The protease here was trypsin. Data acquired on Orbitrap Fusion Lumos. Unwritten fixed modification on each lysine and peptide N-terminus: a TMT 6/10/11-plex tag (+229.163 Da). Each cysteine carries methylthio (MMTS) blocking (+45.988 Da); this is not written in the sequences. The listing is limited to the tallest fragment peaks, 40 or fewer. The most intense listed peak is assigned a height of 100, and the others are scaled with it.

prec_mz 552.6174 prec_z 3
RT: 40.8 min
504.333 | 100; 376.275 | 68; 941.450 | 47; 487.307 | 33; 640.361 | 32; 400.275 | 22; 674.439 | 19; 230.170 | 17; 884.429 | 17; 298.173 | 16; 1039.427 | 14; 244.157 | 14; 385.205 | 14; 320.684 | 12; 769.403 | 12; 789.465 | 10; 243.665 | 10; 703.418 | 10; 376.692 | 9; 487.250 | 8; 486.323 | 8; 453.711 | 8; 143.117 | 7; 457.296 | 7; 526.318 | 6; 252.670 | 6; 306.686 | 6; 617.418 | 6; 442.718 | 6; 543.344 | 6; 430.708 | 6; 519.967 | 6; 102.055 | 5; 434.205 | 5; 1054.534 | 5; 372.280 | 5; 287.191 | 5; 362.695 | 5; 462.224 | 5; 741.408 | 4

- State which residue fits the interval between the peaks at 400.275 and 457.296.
  Taking the difference yields 57.021, in agreement with glycine (G), residue mass 57.021.

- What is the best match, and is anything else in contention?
  GLGS[Phospho]NEDGLQK
ID confidence: near certain, 99%
Competing matches: nothing close

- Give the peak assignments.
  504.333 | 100 y2; 376.275 | 68 y1; 941.450 | 47 b8-H3PO4; 487.307 | 33 y2-NH3; 640.361 | 32 b5-H3PO4; 400.275 | 22 b2; 674.439 | 19 y4; 230.170 | 17 whole tag; 884.429 | 17 b7-H3PO4; 298.173 | 16 none; 1039.427 | 14 b8; 244.157 | 14 y2-NH3++; 385.205 | 14 none; 320.684 | 12 none; 769.403 | 12 b6-H3PO4; 789.465 | 10 y5; 243.665 | 10 none; 703.418 | 10 none; 376.692 | 9 none; 487.250 | 8 none; 486.323 | 8 y2-H2O; 453.711 | 8 none; 143.117 | 7 none; 457.296 | 7 b3; 526.318 | 6 b4-H3PO4; 252.670 | 6 y2++; 306.686 | 6 none; 617.418 | 6 y3; 442.718 | 6 none; 543.344 | 6 none; 430.708 | 6 none; 519.967 | 6 none; 102.055 | 5 immonium E; 434.205 | 5 none; 1054.534 | 5 b9-H3PO4; 372.280 | 5 a2; 287.191 | 5 b1; 362.695 | 5 none; 462.224 | 5 none; 741.408 | 4 none